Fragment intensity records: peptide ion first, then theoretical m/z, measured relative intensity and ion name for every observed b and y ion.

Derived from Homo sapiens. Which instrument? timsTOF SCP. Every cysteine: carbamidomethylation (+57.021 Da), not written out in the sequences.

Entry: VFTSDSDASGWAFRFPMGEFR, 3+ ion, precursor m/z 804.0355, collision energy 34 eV
peak 348.192 / 889 = b3
peak 550.251 / 586 = b5
peak 750.864 / 358 = y12^2
peak 752.310 / 522 = b7
peak 930.928 / 477 = y16^2
peak 988.441 / 715 = y17^2
peak 1031.957 / 999 = y18^2
peak 1082.481 / 798 = y19^2
peak 1156.016 / 889 = y20^2

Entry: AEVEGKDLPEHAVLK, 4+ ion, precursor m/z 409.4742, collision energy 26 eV
peak 260.197 / 520 = y2
peak 284.184 / 605 = y5^2
peak 300.155 / 279 = b3
peak 359.265 / 390 = y3
peak 365.174 / 436 = b7^2
peak 397.232 / 999 = y7^2
peak 430.302 / 186 = y4
peak 486.219 / 267 = b5
peak 511.287 / 487 = y9^2
peak 567.361 / 428 = y5
peak 575.335 / 588 = y10^2
peak 603.846 / 334 = y11^2
peak 668.367 / 275 = y12^2
peak 696.404 / 262 = y6
peak 729.341 / 262 = b7
peak 793.457 / 288 = y7
peak 842.425 / 313 = b8
peak 906.541 / 267 = y8
peak 1021.568 / 288 = y9

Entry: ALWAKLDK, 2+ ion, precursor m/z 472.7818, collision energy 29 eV
peak 371.208 / 186 = b3
peak 375.224 / 279 = y3
peak 442.245 / 197 = b4
peak 503.319 / 700 = y4
peak 570.340 / 241 = b5
peak 574.356 / 999 = y5
peak 760.435 / 639 = y6
peak 798.451 / 299 = b7

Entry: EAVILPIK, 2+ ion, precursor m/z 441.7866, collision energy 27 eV
peak 260.197 / 179 = y2
peak 300.155 / 234 = b3
peak 357.250 / 721 = y3
peak 413.239 / 294 = b4
peak 470.334 / 999 = y4
peak 583.418 / 286 = y5
peak 682.486 / 102 = y6
peak 753.523 / 195 = y7

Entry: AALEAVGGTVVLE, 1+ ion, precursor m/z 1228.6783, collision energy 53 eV
peak 456.245 / 782 = b5
peak 555.314 / 443 = b6
peak 612.335 / 556 = b7
peak 669.357 / 582 = b8
peak 674.372 / 999 = y7
peak 770.404 / 999 = b9
peak 773.440 / 817 = y8
peak 869.473 / 235 = b10
peak 968.541 / 869 = b11
peak 1081.625 / 912 = b12
peak 1086.604 / 547 = y11

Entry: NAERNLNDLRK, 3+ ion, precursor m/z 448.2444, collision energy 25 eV
peak 315.130 / 77 = b3
peak 379.730 / 347 = y6^2
peak 416.298 / 291 = y3
peak 514.802 / 445 = y8^2
peak 531.325 / 999 = y4
peak 579.323 / 670 = y9^2
peak 585.274 / 403 = b5
peak 614.841 / 287 = y10^2
peak 645.368 / 273 = y5
peak 698.358 / 63 = b6
peak 812.401 / 221 = b7
peak 1228.676 / 32 = y10

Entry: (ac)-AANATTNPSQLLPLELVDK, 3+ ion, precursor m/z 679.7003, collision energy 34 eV
peak 262.140 / 293 = y2
peak 299.135 / 518 = b3
peak 361.208 / 999 = y3
peak 370.172 / 811 = b4
peak 407.239 / 47 = y7^2
peak 463.781 / 570 = y8^2
peak 471.220 / 732 = b5
peak 474.292 / 434 = y4
peak 572.267 / 460 = b6
peak 603.335 / 361 = y5
peak 676.395 / 455 = y12^2
peak 686.310 / 413 = b7
peak 716.419 / 230 = y6
peak 783.363 / 502 = b8
peak 813.472 / 936 = y7
peak 870.395 / 272 = b9
peak 926.556 / 476 = y8
peak 927.004 / 63 = y17^2
peak 998.454 / 230 = b10
peak 1039.640 / 361 = y9
peak 1167.698 / 251 = y10

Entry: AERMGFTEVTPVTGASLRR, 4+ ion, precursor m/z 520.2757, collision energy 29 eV
peak 380.725 / 744 = y7^2
peak 430.259 / 852 = y8^2
peak 461.708 / 704 = b8^2
peak 478.785 / 999 = y9^2
peak 529.309 / 758 = y10^2
peak 545.250 / 550 = b5
peak 561.766 / 208 = b10^2
peak 643.365 / 932 = y12^2
peak 659.395 / 496 = y6
peak 692.318 / 691 = b6
peak 693.889 / 972 = y13^2
peak 760.442 / 422 = y7
peak 793.366 / 563 = b7
peak 859.511 / 563 = y8
peak 922.409 / 597 = b8